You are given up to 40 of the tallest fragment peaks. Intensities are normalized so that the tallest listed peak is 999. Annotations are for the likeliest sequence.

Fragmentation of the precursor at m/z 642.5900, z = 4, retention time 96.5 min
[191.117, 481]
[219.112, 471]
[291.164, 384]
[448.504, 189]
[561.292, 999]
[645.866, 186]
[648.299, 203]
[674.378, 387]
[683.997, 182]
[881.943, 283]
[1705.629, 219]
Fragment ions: 291.164 (y3), 561.292 (y6), 674.378 (y7), 219.112 (b2), 881.943 (b16-H2O++), 191.117 (a2)
Match: AFVTELFDKVHATGYTIIGNVSGK
Estimated probability: 0.60
Close rivals: -

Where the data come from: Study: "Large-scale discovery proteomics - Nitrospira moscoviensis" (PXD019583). The sample originates from Nitrospira moscoviensis. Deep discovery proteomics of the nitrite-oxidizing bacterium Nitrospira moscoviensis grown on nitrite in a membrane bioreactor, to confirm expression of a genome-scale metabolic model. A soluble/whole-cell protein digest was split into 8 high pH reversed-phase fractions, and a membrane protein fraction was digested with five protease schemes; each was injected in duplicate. Sample conditions: run type: fraction series; strain: M-1; genome: NZ_CP011801.1; material: cells; medium: NOB mineral salts medium with nitrite; setting: membrane bioreactor, steady state; extract: soluble protein fraction, high pH reversed-phase fractionated; fraction: high pH fraction 2. Digest: trypsin. Measurements were performed with Q Exactive as the instrument.